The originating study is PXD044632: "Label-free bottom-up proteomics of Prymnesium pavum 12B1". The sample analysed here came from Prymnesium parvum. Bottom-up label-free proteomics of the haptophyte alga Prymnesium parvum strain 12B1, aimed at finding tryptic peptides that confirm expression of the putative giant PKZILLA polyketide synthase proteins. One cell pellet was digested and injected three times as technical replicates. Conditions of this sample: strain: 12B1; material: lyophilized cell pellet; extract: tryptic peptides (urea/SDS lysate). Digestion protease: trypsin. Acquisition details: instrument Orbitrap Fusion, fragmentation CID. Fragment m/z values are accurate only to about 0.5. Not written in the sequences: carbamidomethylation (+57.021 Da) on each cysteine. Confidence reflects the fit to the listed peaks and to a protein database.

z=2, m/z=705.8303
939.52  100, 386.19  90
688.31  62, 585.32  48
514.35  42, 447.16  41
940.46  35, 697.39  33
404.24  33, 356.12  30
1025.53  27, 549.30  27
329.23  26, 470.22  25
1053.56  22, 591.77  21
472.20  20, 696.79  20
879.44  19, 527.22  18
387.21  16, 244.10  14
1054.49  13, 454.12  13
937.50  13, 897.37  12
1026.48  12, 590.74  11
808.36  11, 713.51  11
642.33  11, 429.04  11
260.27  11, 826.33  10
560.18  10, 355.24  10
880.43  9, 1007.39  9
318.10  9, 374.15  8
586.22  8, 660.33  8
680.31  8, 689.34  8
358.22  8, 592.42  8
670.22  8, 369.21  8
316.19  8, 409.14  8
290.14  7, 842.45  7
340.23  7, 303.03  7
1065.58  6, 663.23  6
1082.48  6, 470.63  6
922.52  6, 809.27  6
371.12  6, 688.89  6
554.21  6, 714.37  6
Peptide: EVENPEQAQGPGR
Probability: 0.99
Competing matches: none
Elemental formula: C57H91N19O23
Precursor mass error: -5.3 ppm
Bond coverage: 9 of 12
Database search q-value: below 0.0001
Protein: Serine/threonine-protein phosphatase (AB1Y20_007978, A0AB34IVT8)
Species: Prymnesium parvum
Neutral mass: 1409.646 Da
Residues the ladder does not order: E1-V2, P11-R13
Fragment assignments:
329.23  y3
340.23  b3-18
358.22  b3
369.21  y4-17
386.19  y4
387.21  y4 13C
470.22  y9^2
472.20  b4
514.35  y5
527.22  y10^2
585.32  y6
586.22  y6 13C
591.77  y11^2
680.31  b6-18
696.79  precursor-18^2
713.51  y7
714.37  y7 13C
808.36  b7-18
809.27  b7-18 13C
826.33  b7
842.45  y8
879.44  b8-18
897.37  b8
922.52  y9-17
939.52  y9
940.46  y9 13C
1007.39  b9-18
1025.53  b9
1026.48  b9 13C
1053.56  y10
1054.49  y10 13C
1065.58  b10-17
1082.48  b10